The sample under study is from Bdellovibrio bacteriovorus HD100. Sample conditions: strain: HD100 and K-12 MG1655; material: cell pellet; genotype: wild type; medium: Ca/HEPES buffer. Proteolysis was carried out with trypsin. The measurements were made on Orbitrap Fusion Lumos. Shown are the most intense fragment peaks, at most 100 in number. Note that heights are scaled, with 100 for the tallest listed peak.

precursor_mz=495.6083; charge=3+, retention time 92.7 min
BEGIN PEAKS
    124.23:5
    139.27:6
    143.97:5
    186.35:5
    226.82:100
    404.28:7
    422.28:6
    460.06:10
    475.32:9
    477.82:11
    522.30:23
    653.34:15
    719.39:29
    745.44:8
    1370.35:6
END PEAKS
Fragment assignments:
522.30 → y4
653.34 → y5 +M
404.28 → b1 +[TMTpro]-V
475.32 → b2 +A
719.39 → b4 +ED
Candidate peptides:
* [TMTpro]-VAEDLMSLFR | 99%
Mods: a TMTpro tag on the N-terminus
Chemical formula: C60[13C]7H110N14[15N]2O19S
Precursor mass error: +0.1 ppm
Backbone bonds with an ion: 5 of 9
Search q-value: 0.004
Protein match: DUF366 domain-containing protein (Bd2230, Q6MKZ6)
Protein positions: 165-174
Residues the ladder does not order: E3-D4, S7-R10